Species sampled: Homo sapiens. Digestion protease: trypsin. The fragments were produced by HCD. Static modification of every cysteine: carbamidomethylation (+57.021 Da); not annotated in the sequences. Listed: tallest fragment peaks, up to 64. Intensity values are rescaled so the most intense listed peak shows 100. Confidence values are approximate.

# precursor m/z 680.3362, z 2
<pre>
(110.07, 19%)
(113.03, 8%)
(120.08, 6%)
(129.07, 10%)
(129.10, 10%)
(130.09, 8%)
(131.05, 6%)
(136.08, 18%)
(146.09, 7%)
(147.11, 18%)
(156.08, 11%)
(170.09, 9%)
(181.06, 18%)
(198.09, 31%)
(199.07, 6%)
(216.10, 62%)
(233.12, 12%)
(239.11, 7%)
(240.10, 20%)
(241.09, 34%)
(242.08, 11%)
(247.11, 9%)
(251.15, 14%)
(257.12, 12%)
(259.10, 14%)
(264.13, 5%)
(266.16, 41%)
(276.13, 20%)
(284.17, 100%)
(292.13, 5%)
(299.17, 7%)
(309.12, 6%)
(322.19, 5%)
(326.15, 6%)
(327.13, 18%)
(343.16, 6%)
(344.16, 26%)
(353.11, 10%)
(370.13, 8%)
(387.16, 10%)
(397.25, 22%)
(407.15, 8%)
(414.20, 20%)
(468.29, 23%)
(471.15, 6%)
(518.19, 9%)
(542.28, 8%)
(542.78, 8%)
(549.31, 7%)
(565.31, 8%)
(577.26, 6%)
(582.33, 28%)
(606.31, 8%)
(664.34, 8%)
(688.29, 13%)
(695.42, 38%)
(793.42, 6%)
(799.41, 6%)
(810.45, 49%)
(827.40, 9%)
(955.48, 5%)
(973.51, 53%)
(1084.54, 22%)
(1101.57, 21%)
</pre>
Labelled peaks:
y1+: 147.11
y2+: 284.17
y3+: 397.25
y4+: 468.29
y5+: 582.33
y6+: 695.42
y7+: 810.45
y8+: 973.51
y9+: 1101.57
b1+: 131.05
b2+: 259.10
b3+: 387.16
y1-H2O+: 129.10
y1-NH3+: 130.09
y2-H2O+: 266.16
y5-NH3+: 565.31
y7-NH3+: 793.42
y9-NH3+: 1084.54
y9-H2O++: 542.28
y9-NH3++: 542.78
y10-H2O++: 606.31
b2-H2O+: 241.09
b2-NH3+: 242.08
b3-NH3+: 370.13
internal-LH: 251.15
internal-QQ: 257.12
internal-QY-CO: 264.13
internal-QY: 292.13
internal-LNA: 299.17
internal-ALH: 322.19
internal-DLN: 343.16
internal-QYD: 407.15
internal-DLNA: 414.20
H immonium: 110.07
Y immonium: 136.08
First choice: [Carbamyl]-SQQYDLNALHK
Confidence in the match: very strong, 99%
Modifications: carbamylation on the N-terminus
Theoretical neutral mass: 1358.6579 Da
Precursor mass error: -0.0 ppm
Intensity explained: 64%
Backbone bonds with an ion: 10 of 10
Order not fixed by the main ion series: none